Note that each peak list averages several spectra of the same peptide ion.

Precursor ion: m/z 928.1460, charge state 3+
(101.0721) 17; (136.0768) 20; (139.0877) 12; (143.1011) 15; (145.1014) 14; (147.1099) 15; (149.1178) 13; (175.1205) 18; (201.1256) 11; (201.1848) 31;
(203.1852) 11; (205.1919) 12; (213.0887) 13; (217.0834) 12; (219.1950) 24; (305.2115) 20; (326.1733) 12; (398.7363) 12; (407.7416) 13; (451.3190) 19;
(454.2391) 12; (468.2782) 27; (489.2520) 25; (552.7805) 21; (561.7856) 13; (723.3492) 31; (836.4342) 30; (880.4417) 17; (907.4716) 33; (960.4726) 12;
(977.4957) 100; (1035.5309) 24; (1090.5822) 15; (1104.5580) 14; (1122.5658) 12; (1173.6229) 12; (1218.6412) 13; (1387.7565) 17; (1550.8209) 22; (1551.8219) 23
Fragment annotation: y(1) +R = 175.1205; y(8) = 880.4417; y(9) +P = 977.4957; y(9)^2 = 489.2520; y(10) +L = 1090.5822; y(11) +Q = 1218.6412; b(4) = 723.3492; b(5) +L = 836.4342; b(6) +A = 907.4716; b(7) +Q = 1035.5309; b(8) +S = 1122.5658; y(9)-NH3 = 960.4726; b(8)-H2O = 1104.5580; internal SL = 201.1256; internal ES = 217.0834; imm(Q) = 101.0721; imm(Y) = 136.0768; cleaved tag = 305.2115
Sequence: (+304.21)-SESDLAQSLDTLQLPPGVTMGYR
Conf.: probable
Competing matches: none
Modified residues: an iTRAQ 8-plex tag on the N-terminus
Cleavages seen: 10 of 22
Protein match: NMN amidohydrolase-like protein YfaY (yfaY, P77808)
Location: 190-212
Organism: Escherichia coli
Order not fixed by the main ion series: S1-D4, L9-L12, P16-Y22

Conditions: Origin (species): Escherichia coli. Fragmentation was carried out by HCD.